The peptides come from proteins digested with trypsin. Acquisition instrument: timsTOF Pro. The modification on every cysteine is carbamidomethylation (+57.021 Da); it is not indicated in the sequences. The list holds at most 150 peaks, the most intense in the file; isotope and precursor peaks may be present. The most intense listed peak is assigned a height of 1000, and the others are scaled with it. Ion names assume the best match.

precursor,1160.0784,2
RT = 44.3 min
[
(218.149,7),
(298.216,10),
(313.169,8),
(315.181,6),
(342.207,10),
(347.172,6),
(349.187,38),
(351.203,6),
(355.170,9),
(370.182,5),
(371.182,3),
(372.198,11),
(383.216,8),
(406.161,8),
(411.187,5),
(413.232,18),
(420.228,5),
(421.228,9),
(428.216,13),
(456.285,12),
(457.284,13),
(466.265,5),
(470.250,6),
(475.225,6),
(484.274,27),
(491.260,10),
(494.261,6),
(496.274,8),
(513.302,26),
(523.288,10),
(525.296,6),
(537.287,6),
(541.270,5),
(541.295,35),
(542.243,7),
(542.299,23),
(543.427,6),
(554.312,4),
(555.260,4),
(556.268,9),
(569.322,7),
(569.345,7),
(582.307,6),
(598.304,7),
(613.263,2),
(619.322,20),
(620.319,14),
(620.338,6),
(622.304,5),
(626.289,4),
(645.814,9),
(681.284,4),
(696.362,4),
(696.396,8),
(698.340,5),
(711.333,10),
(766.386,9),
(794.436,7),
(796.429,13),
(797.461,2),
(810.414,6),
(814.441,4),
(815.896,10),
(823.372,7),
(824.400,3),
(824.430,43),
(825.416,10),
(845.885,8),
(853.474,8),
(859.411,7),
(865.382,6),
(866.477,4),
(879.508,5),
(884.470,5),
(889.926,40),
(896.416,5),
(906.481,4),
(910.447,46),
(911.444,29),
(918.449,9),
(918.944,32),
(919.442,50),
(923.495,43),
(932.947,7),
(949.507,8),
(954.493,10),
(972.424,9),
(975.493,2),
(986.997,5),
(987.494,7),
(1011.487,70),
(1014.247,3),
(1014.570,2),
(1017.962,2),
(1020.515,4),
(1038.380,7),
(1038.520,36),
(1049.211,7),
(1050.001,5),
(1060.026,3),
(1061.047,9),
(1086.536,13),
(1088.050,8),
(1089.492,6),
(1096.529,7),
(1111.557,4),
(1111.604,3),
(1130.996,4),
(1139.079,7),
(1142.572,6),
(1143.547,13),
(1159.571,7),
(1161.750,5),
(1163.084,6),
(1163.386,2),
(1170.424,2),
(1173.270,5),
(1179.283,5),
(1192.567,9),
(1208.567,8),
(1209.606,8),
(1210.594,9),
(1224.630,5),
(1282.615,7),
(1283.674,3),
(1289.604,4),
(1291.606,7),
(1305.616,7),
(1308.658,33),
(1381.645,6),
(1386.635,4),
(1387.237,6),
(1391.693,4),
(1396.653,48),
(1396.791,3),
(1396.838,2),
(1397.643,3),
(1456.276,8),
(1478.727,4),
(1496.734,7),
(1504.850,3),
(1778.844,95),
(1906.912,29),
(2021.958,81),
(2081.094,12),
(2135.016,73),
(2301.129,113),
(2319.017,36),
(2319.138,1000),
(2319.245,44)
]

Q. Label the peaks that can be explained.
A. 218.15 is y2 +AK; 349.19 is y3 +M; 420.23 is y4 +A; 491.26 is y5 +A; 619.32 is y6 +Q; 766.39 is y7 +F; 910.45 is y9 +SG; 1011.49 is y10 +T; 1396.65 is y14; 1778.84 is y17 +PWV; 889.93 is y17(2+); 918.45 is y18(2+) +G; 1906.91 is y19 +A; 2021.96 is y20 +D; 2135.02 is y21 +L; 298.22 is b3 +AIL; 413.23 is b4 +D; 484.27 is b5 +A; 541.30 is b6 +G; 824.43 is b8 +PW; 923.50 is b9 +V; 1038.52 is b10 +D; 1308.66 is b13 +GNV; 1496.73 is b15 +TS; 466.27 is b5-H2O; 523.29 is b6-H2O; 620.34 is b7-H2O; 1020.52 is b10-H2O; 1192.57 is b12-NH3; 1291.61 is b13-NH3; 1391.69 is b14-H2O; 1478.73 is b15-H2O; 513.30 is a6; 796.43 is a8; 2319.14 is precursor; 347.17 is internal FQA; 542.30 is b6 isotope; 911.44 is y9 isotope

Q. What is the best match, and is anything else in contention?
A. AILDAGPWVDGNVTSGFQAAMAK [99%]

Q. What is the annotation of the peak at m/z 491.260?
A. m/z: 491.260 | Ion: y5 | Description: the last 5 residues (AAMAK), charge 1+

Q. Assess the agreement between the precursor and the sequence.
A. Theoretical m/z 1160.0755; mass error +2.5 ppm.